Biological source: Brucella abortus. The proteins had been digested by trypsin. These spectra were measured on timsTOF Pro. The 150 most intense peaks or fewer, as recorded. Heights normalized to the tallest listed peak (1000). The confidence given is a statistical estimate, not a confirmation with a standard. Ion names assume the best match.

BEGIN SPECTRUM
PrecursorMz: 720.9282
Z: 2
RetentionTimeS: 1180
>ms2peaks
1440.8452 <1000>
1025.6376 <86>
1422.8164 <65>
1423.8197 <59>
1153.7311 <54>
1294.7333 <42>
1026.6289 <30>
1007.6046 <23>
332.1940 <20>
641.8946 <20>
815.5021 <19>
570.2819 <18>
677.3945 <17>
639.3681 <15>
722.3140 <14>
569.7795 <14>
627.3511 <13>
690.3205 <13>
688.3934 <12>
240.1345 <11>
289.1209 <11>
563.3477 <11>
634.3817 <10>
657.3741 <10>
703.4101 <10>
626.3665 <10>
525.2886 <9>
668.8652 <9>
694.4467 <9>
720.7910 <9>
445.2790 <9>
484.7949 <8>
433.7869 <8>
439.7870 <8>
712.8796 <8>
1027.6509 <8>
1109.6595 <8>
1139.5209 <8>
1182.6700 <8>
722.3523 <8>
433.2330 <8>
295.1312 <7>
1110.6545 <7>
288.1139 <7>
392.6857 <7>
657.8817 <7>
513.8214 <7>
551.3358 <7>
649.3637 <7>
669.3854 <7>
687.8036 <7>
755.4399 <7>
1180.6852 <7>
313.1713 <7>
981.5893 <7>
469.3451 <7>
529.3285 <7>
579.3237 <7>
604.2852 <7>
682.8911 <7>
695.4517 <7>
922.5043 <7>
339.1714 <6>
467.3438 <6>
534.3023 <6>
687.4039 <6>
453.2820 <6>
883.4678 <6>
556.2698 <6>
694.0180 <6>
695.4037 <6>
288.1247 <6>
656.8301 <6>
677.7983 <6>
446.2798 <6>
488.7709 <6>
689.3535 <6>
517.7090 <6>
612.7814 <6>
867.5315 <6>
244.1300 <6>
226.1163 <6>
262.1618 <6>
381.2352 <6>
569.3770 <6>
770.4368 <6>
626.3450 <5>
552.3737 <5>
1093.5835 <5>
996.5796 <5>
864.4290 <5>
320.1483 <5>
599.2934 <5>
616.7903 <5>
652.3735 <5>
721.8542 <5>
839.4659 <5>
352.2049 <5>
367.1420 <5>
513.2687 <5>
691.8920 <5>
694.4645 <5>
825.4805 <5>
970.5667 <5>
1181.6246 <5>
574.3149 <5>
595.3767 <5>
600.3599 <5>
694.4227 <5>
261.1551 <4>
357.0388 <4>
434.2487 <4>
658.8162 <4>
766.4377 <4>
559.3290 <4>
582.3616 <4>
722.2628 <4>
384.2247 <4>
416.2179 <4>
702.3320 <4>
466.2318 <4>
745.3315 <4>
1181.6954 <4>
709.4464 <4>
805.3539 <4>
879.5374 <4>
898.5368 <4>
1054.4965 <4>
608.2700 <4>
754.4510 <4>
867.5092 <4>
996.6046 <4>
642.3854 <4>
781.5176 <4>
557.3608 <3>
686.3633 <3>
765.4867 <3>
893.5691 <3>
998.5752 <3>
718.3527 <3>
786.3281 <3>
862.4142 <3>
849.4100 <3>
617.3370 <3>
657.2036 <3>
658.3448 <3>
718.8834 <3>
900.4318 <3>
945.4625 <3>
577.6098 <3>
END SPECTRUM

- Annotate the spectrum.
  261.16 -> y2; 332.19 -> y3; 445.28 -> y4; 574.31 -> y5; 687.40 -> y6; 815.50 -> y7; 1025.64 -> y9; 1153.73 -> y10; 641.89 -> y11^2+; 416.22 -> b4; 513.27 -> b5; 626.35 -> b6; 754.45 -> b7; 867.53 -> b8; 996.58 -> b9; 1109.66 -> b10; 1180.69 -> b11; 1294.73 -> b12; 244.13 -> y2-NH3; 639.37 -> b12-NH3^2+; 1440.85 -> precursor; 1110.65 -> b10 isotope; 1181.70 -> b11 isotope

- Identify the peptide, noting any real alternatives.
  SAEKPIKIEIANK
Conf.: 0.99

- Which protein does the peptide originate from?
  ADP/GDP-polyphosphate phosphotransferase (BruAb1_0323, Q57F61), residues 20 to 32.